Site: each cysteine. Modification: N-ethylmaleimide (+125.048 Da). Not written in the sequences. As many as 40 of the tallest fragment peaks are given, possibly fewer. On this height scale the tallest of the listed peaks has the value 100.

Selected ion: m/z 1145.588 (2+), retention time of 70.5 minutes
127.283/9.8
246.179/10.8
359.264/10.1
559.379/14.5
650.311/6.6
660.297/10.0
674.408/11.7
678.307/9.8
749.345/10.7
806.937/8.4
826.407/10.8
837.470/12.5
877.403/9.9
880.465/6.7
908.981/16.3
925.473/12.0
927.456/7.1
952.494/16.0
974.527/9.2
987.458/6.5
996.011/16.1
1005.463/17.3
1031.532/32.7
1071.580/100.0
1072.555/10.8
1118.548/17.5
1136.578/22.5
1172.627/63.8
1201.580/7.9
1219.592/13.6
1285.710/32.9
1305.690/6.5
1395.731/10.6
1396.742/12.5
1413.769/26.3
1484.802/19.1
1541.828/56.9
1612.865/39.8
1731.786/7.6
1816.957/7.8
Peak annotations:
246.179: y2
359.264: y3
559.379: y5
674.408: y6
837.470: y7
974.527: y8
1071.580: y9
1172.627: y10
1285.710: y11
1413.769: y12
1484.802: y13
1541.828: y14
1612.865: y15
806.937: y15 2+
880.465: y16 2+
1816.957: y17
908.981: y17 2+
952.494: y18 2+
996.011: y19 2+
1031.532: y20 2+
678.307: b7
749.345: b8
877.403: b10
1005.463: b11
1118.548: b12
1219.592: b13
1731.786: b17
1396.742: y12-NH3
660.297: b7-H2O
987.458: b11-H2O
1201.580: b13-H2O
650.311: a7
1136.578: p-H2O 2+
Best hit: LDASSGFAGAQITPHYDSLLVK
Confidence in the match: 99%
Formula: C103H160N26O33
Theoretical neutral mass: 2289.1641 Da
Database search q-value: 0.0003
Residues whose order the peaks leave open: L1-D2, S18-L19, V21-K22

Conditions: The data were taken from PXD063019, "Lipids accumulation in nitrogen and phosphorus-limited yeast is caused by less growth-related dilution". Species listed for the study: Yarrowia lipolytica and Rhodotorula toruloides. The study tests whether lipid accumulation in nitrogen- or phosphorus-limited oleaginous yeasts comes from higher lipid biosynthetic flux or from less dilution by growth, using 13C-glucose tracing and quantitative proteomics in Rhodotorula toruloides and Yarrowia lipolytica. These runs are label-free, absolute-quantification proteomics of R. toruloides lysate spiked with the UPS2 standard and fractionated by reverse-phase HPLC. Conditions of this sample: strain: IFO0880; material: cells; method: label-free data-dependent acquisition, Orbitrap Fusion Lumos. The protease used was trypsin. Tandem mass spectra were obtained by HCD.